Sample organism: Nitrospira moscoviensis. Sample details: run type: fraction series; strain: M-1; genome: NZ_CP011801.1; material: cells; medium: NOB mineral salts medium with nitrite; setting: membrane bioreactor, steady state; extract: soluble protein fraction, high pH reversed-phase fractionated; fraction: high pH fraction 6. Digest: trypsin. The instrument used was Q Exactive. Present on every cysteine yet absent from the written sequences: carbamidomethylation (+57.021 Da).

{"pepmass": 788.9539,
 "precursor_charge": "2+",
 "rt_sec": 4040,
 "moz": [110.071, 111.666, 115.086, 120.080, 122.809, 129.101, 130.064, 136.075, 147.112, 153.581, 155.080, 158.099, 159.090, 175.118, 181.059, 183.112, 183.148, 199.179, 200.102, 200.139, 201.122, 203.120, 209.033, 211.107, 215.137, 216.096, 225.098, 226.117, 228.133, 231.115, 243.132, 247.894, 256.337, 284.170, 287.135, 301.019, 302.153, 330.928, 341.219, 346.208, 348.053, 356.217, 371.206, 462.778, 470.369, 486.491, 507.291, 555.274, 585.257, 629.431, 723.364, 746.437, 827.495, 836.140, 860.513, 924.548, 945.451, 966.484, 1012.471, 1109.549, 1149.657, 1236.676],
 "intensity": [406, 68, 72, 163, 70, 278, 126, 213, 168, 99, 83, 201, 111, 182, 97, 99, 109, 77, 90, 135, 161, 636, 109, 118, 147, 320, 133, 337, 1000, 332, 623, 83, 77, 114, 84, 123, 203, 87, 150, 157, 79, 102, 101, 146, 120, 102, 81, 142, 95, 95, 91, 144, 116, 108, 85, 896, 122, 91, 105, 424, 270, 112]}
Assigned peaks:
* 147.112 = y1
* 827.495 = y8
* 924.548 = y9
* 462.778 = y9^2
* 1149.657 = y11
* 1236.676 = y12
* 228.133 = b2
* 341.219 = b3
* 129.101 = y1-H2O
* 211.107 = b2-NH3
* 507.291 = b5-H2O
* 200.139 = a2
Rank 1: LNISPQPPQLASALK
How sure: fairly high
Molecular formula: C71H121N19O21 | Monoisotopic mass: 1575.8984 Da | Bond coverage: 6 of 14 | Residues the ladder does not order: L1-N2, P5-Q6, P8-L14